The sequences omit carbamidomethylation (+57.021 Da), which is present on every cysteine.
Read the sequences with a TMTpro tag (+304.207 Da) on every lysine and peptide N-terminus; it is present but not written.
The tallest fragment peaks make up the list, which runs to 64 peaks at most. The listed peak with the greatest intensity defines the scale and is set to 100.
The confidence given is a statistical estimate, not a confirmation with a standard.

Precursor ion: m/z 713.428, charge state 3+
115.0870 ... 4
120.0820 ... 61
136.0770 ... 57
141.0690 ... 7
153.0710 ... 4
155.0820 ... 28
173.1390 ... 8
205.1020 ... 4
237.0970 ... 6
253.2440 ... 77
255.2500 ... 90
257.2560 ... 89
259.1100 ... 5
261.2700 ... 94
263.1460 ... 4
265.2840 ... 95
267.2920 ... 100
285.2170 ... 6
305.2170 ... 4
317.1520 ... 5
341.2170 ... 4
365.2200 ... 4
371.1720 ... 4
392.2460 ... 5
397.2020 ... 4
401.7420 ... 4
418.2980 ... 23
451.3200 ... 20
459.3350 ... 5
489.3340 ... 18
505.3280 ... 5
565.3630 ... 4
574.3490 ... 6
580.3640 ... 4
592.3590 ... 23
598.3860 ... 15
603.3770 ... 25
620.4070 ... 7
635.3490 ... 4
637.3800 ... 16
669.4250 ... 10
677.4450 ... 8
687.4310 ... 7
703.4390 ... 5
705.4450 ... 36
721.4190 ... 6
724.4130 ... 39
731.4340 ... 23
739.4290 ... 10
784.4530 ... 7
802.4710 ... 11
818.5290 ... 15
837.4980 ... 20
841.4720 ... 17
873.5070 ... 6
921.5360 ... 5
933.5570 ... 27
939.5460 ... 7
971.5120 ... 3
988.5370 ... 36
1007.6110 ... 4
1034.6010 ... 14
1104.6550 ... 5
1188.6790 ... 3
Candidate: SISIIDTPGILSGEK
ID confidence: probable, 90%
Formula: C83[13C]14H166N18[15N]4O30 | Measured neutral mass: 2137.262 Da | Cleavage: one end was not made by the enzyme | Order not fixed by the main ion series: none
Peaks accounted for: y4 (724.4130); b4 (705.4450); b6 (933.5570); b3 (592.3590); y1 (451.3200); y5 (837.4980); y3 (637.3800); b5 (818.5290); b7 (1034.6010); b4-H2O (687.4310); b3-H2O (574.3490); b2 (505.3280); y8 (1104.6550); b1 (392.2460); y7 (1007.6110); y2 (580.3640); b9 (1188.6790)

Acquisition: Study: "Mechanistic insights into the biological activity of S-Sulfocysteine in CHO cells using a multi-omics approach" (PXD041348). Species: Cricetulus griseus. Experimental condition: run type: fraction series; strain: CHO-K1 GS; material: cells; extract: tryptic peptides, high pH reversed-phase fraction; fraction: fraction 3. Digestion of the proteins employed trypsin. Instrument | timsTOF Pro.